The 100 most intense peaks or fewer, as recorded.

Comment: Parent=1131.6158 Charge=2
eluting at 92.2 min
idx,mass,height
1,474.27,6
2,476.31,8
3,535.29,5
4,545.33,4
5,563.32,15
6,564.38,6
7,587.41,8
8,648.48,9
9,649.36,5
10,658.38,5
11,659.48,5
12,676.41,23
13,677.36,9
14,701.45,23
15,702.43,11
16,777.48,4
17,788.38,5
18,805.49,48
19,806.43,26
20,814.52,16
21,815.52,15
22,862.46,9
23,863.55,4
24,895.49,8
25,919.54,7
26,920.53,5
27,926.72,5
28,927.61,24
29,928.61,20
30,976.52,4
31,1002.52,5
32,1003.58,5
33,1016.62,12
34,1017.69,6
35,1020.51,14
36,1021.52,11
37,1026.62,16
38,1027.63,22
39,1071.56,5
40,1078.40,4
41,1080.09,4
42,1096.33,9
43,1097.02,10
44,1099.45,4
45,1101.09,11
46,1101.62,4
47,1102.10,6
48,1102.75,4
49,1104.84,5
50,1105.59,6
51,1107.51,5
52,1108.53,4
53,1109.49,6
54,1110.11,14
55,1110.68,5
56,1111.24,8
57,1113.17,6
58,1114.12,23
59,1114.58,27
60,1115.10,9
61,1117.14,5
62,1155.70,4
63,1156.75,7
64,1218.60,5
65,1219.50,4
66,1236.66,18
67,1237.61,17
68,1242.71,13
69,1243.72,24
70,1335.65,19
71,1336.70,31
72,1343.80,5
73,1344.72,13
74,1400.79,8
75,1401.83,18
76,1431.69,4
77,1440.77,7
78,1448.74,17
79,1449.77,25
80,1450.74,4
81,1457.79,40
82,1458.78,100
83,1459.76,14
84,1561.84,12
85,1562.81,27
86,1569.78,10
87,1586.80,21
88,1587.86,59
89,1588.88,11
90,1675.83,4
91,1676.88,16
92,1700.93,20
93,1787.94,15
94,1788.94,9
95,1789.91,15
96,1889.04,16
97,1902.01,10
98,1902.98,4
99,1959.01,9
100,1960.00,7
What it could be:
  (tmtpro)-GNSIEGGTSEVLLNIVAER, 99%
Mods: a TMTpro tag on the N-terminus
Calculated monoisotopic mass: 2261.2188 Da
Intensity explained: 44%
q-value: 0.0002
Measured neutral mass: 2261.217 Da
Residues whose order the peaks leave open: G1-N2, V16-A17, E18-R19
Annotation: y_4+ at 474.27, b_2+ at 476.31, a_3+ at 535.29, b_3-H2O+ at 545.33, b_3+ at 563.32, b_3+ isotope at 564.38, y_5+ at 587.41, a_4+ at 648.48, b_4-H2O+ at 658.38, b_4-NH3+ at 659.48, b_4+ at 676.41, b_4+ isotope at 677.36, y_6+ at 701.45, y_6+ isotope at 702.43, a_5+ at 777.48, b_5-NH3+ at 788.38, b_5+ at 805.49, b_5+ isotope at 806.43, y_7+ at 814.52, b_6+ at 862.46, b_6+ isotope at 863.55, b_7+ at 919.54, b_7+ isotope at 920.53, y_8+ at 927.61, b_8-H2O+ at 1002.52, b_8+ at 1020.51, b_8+ isotope at 1021.52, y_9+ at 1026.62, b_9+ at 1107.51, y_10+ at 1155.70, b_10-H2O+ at 1218.60, b_10+ at 1236.66, b_10+ isotope at 1237.61, y_11+ at 1242.71, b_11+ at 1335.65, y_12+ at 1343.80, y_13+ at 1400.79, b_12-NH3+ at 1431.69, y_14-NH3+ at 1440.77, b_12+ at 1448.74, y_14+ at 1457.79, b_13+ at 1561.84, y_15-NH3+ at 1569.78, y_15+ at 1586.80, b_14+ at 1675.83, b_17+ at 1959.01, b_17+ isotope at 1960.00

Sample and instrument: The sample under study is from Streptomyces formicae. Proteolysis: trypsin. Instrument and fragmentation method: Orbitrap Eclipse, CID. Fragment masses are of low resolution, good to about 0.5 m/z.